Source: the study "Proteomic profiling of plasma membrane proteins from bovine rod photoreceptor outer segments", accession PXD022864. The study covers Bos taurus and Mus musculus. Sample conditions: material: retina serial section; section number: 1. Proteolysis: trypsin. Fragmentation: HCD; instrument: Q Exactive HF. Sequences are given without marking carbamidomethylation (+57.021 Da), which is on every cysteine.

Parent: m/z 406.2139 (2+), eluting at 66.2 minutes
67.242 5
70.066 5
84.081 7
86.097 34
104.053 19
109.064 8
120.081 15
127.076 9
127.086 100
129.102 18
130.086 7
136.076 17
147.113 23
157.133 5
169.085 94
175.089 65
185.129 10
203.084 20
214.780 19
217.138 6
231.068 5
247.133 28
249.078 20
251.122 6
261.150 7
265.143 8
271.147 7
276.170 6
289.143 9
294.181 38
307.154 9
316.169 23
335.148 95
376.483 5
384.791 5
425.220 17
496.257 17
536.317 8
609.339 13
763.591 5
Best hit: AMLAMFK
Probability: 99%
Runners-up: none
Mods: none | Precursor mass error: +0.1 ppm | Intensity explained: 39% | Bonds covered: 5 of 6 | Order not shown by the fragments: A1-M2
Annotation: a2+ 175.09, y2+ 294.18, immonium L/I 86.10, b3+ 316.17, y1+ 147.11, b2+ 203.08, immonium M 104.05, y1-H2O+ 129.10, y3+ 425.22, y4+ 496.26, immonium F 120.08, y5+ 609.34, y1-NH3+ 130.09, immonium K-NH3 84.08, y2-H2O+ 276.17